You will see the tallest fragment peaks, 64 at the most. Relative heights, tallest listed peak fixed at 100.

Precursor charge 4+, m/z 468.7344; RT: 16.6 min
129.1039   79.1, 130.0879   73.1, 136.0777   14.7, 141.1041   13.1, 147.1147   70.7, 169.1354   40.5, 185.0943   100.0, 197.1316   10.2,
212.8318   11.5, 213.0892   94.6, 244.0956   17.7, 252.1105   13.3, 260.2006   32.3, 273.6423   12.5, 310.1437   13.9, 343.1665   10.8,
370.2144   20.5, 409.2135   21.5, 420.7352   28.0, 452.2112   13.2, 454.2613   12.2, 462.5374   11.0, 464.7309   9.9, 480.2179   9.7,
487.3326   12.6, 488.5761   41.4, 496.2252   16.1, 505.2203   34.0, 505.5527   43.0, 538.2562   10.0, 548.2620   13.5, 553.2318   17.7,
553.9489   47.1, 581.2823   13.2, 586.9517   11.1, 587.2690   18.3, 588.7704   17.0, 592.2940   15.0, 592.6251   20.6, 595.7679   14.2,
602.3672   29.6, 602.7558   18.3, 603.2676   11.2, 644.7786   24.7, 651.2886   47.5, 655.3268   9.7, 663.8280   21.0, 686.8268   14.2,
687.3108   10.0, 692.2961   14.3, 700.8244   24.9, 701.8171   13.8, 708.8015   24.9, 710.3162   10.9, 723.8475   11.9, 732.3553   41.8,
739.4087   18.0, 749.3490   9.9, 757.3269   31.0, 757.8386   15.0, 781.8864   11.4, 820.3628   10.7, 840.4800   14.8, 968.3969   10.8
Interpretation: PDPVHNNEETHDQVLK
How sure: very high
Modified residues: none; Error: +14.7 ppm; Explained intensity: 69%; Backbone bonds with an ion: 13 of 15; From protein: Large ribosomal subunit protein mL42 (MRPL42, Q9Y6G3); Position in protein: 78-93; Protein's organism: Homo sapiens; Measured neutral mass: 1870.908 Da
Ions assigned: 129.1039 [y1-18], 130.0879 [y1-17], 147.1147 [y1], 169.1354 [internal PV-28], 185.0943 [a2], 197.1316 [internal PV], 213.0892 [b2], 244.0956 [internal NE], 252.1105 [internal HN], 260.2006 [y2], 273.6423 [b5^2], 310.1437 [b3], 343.1665 [internal DQV], 370.2144 [y6^2], 409.2135 [b4], 420.7352 [y7^2], 452.2112 [b8^2], 462.5374 [b12^3], 487.3326 [y4], 488.5761 [y12^3], 505.2203 [b13^3], 505.5527 [b13^3 iso1], 553.9489 [y14^3], 592.2940 [y15^3], 592.6251 [y15^3 iso1], 602.3672 [y5], 663.8280 [y11^2], 723.8475 [y12-17^2], 732.3553 [y12^2], 739.4087 [y6], 757.3269 [b13^2], 781.8864 [y13^2], 840.4800 [y7]

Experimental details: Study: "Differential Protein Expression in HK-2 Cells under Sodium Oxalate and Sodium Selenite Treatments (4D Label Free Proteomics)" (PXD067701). In terms of species, the sample is from Homo sapiens. The sample: strain: HK-2; material: cells; treatment: sodium oxalate. Digestion was done with trypsin. Note that the data were acquired on Q Exactive with HCD fragmentation.